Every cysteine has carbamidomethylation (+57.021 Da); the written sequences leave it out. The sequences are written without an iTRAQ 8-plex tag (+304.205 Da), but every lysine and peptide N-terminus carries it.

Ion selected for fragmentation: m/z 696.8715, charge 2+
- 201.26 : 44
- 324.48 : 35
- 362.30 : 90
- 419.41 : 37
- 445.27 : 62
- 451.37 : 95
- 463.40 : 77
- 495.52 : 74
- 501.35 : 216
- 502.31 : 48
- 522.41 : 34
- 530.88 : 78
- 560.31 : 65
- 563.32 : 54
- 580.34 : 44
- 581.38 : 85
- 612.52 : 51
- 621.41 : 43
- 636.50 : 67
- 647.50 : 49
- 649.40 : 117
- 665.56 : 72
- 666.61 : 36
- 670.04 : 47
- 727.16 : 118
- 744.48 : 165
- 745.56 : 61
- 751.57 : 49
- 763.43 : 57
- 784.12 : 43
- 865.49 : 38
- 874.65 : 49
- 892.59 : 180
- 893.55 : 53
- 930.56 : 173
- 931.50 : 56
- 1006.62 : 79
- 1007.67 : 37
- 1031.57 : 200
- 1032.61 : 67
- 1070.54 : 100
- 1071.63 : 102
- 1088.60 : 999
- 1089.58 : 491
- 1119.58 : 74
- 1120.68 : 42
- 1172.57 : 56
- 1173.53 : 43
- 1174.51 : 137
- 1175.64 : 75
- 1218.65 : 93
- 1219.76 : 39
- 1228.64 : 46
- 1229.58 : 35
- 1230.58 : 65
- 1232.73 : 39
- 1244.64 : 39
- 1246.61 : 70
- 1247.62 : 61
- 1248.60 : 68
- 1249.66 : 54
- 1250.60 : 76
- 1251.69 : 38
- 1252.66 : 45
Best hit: GTGENENLVR - 99%
Modifications: only the fixed ones
Formula: C50[13C]7H97N18[15N]O21
Error: -1.9 ppm
Intensity explained: 32%
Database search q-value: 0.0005
From protein: PHD finger protein 14 (Phf14, A0A8I6ASZ4)
Location: 868-877
Measured neutral mass: 1391.728 Da
Identified fragments: 501.35 is y4 | 1031.57 is y9 | 892.59 is b6 | 930.56 is y8 | 744.48 is y6 | 649.40 is b4 | 1218.65 is b9 | 362.30 is b1 | 1006.62 is b7 | 463.40 is b2 | 1119.58 is b8 | 1032.61 is y9 M+1 | 445.27 is b2-H2O | 763.43 is b5 | 931.50 is y8 M+1 | 893.55 is b6 M+1 | 621.41 is a4 | 1120.68 is b8 M+1 | 1219.76 is b9 M+1 | 1007.67 is b7 M+1

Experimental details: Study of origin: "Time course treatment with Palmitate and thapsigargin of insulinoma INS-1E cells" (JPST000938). The sample was obtained from Rattus rattus. Recorded for this sample: material: INS-1E insulinoma cells; strain: INS-1E. The digesting enzyme was trypsin. Setup: LTQ Orbitrap Velos, CID. Expect fragment mass errors of up to 0.5 m/z.